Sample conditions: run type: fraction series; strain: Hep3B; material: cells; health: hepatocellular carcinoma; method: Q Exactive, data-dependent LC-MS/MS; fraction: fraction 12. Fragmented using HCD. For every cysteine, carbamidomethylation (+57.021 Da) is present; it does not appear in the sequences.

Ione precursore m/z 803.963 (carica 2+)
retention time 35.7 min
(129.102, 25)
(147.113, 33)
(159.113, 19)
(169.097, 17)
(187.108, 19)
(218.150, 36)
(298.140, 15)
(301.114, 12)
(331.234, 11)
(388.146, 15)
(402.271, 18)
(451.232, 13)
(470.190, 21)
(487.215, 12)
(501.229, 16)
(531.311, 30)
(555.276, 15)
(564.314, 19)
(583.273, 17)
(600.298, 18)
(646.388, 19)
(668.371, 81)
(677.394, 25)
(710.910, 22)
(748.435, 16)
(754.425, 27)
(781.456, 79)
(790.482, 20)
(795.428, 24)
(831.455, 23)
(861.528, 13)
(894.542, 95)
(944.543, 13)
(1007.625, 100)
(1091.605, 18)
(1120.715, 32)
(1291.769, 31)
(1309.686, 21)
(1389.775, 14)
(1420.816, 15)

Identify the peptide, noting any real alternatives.
VSEGNLLLLHEALAK (confident, 99%)

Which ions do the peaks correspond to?
1007.625 [y9], 894.542 [y8], 668.371 [y6], 781.456 [y7], 218.150 [y2], 147.113 [y1], 1120.715 [y10], 1291.769 [y12], 531.311 [y5], 754.425 [y14++], 129.102 [y1-H2O], 710.910 [y13++], 470.190 [b5-NH3], 646.388 [y12++], 187.108 [b2], 159.113 [a2], 600.298 [b6], 402.271 [y4], 583.273 [b6-NH3], 169.097 [b2-H2O], 298.140 [b3-H2O], 1420.816 [y13], 388.146 [internal SEGN], 1389.775 [b13], 451.232 [internal LHEA], 487.215 [b5], 301.114 [internal EGN], 331.234 [y3]

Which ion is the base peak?
The ion y9 gives the peak at m/z 1007.625; it corresponds to the last 9 residues (LLLHEALAK), charge 1+.

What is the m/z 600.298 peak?
That peak, m/z 600.298, is b6: the first 6 residues (VSEGNL), charge 1+.

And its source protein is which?
PCI domain-containing protein 2 (PCID2, Q5JVF3), residues 286 to 300.